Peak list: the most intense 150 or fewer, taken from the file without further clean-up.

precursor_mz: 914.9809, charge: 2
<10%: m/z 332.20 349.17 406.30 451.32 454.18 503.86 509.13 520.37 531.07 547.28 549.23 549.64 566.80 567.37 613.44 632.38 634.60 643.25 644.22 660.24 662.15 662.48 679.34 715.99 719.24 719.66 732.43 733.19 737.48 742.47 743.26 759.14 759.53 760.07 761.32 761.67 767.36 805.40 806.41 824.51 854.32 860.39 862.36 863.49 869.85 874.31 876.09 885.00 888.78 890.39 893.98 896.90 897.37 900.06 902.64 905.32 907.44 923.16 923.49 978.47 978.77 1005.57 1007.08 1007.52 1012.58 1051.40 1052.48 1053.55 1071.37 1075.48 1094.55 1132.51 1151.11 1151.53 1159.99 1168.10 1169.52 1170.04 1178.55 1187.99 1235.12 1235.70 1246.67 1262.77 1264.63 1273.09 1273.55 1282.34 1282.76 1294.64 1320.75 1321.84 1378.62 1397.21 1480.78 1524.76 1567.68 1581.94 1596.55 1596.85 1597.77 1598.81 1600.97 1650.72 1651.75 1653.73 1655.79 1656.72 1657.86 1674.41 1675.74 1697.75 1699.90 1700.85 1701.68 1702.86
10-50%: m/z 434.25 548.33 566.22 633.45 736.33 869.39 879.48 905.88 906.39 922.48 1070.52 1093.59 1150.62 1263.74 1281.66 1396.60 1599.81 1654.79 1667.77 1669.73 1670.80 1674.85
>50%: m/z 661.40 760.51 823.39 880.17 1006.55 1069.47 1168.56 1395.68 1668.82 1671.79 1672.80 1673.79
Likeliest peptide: (+304.21)-ENIVFVSGIGC(+57.02)SSR
Estimated confidence: 99%
Other candidates: none
Modifications: a TMTpro tag on the N-terminus and carbamidomethylation on C11
Formula: C72[13C]7H130N20[15N]2O25S
Precursor mass error: -0.1 ppm
Share of listed intensity explained: 55%
Peak assignments:
mz,ion
566.22,y5
679.34,y6
736.33,y7
823.39,y8
922.48,y9
1069.47,y10
1168.56,y11
1281.66,y12
1395.68,y13
434.25,b1
548.33,b2
661.40,b3
760.51,b4
1006.55,b6
1093.59,b7
1150.62,b8
1263.74,b9
1320.75,b10
1480.78,b11
1654.79,b13
719.24,y7-NH3
805.40,y8-H2O
806.41,y8-NH3
1051.40,y10-H2O
1052.48,y10-NH3
1378.62,y13-NH3
742.47,b4-H2O
890.39,b5-NH3
406.30,a1
520.37,a2
633.45,a3
732.43,a4
879.48,a5
1235.70,a9
905.88,precursor-H2O++
737.48,y7 isotope
761.32,b4 isotope
824.51,y8 isotope
1053.55,y10-NH3 isotope
1070.52,y10 isotope
1094.55,b7 isotope
1169.52,y11 isotope
1321.84,b10 isotope
1396.60,y13 isotope
1655.79,b13 isotope

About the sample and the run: Origin (species): Streptomyces formicae. Digestion was done with trypsin. Fragmentation was carried out by CID, with Orbitrap Eclipse as the instrument. MS2 resolution: low (0.5 m/z tolerance).